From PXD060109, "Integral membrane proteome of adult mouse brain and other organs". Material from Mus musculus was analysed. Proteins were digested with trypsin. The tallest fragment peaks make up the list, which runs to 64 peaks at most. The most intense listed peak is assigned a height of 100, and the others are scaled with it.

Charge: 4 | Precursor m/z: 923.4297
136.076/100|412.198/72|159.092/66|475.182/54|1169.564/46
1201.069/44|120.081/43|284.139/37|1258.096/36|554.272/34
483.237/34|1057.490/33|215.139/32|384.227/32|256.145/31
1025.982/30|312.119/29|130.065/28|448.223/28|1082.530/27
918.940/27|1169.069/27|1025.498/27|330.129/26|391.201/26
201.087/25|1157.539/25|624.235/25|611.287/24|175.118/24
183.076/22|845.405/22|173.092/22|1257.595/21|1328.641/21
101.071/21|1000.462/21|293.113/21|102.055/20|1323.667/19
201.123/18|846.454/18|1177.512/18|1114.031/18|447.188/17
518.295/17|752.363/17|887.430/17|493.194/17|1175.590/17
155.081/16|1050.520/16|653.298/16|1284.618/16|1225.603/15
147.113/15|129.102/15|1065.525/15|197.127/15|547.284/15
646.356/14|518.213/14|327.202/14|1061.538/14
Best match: EAEYMPWQAALSSLNYFTLMFDRSEVYGPM[Oxidation]K
Assignment confidence: 0.99
Next best: none in contention
Backbone bonds with an ion: 18 of 30 | Protein: Aminopeptidase N (Anpep, P97449) | Residues: 688-718 | Organism: Mus musculus | Neutral mass: 3689.690 Da | Order not fixed by the main ion series: E1-A2, P6-Q8, T18-D22, R23-V26, P29-M30
Fragment matches: [(136.076, "immonium Y"), (412.198, "internal-PWQ"), (159.092, "immonium W"), (475.182, "b4-H2O+"), (1169.564, "y20-CH4SO++ isotope"), (1201.069, "y20++"), (120.081, "immonium F"), (284.139, "internal-PW"), (1258.096, "y21++ isotope"), (554.272, "internal-PWQAA"), (483.237, "internal-PWQA"), (1057.490, "y17++"), (215.139, "internal-TL"), (384.227, "y4-CH4SO+"), (256.145, "internal-PW-CO"), (312.119, "b3-H2O+"), (448.223, "y4+"), (1082.530, "y9+"), (918.940, "y15++"), (1169.069, "y20-CH4SO++"), (330.129, "b3+"), (391.201, "y3+"), (201.087, "b2+"), (1157.539, "y19++"), (624.235, "b5+"), (611.287, "y5+"), (183.076, "b2-H2O+"), (845.405, "y14++"), (173.092, "a2+"), (1257.595, "y21++"), (1328.641, "y23++"), (101.071, "immonium Q"), (1000.462, "y16++"), (293.113, "internal-EY"), (102.055, "a1+"), (201.123, "internal-LS"), (1177.512, "b10+"), (1114.031, "y18++"), (493.194, "b4+"), (155.081, "internal-GP"), (1284.618, "y22-NH3++"), (1225.603, "y21-CH4SO++"), (147.113, "y1+"), (129.102, "y1-H2O+"), (197.127, "internal-TL-H2O"), (547.284, "y5-CH4SO+"), (646.356, "y6-CH4SO+"), (327.202, "y3-CH4SO+")]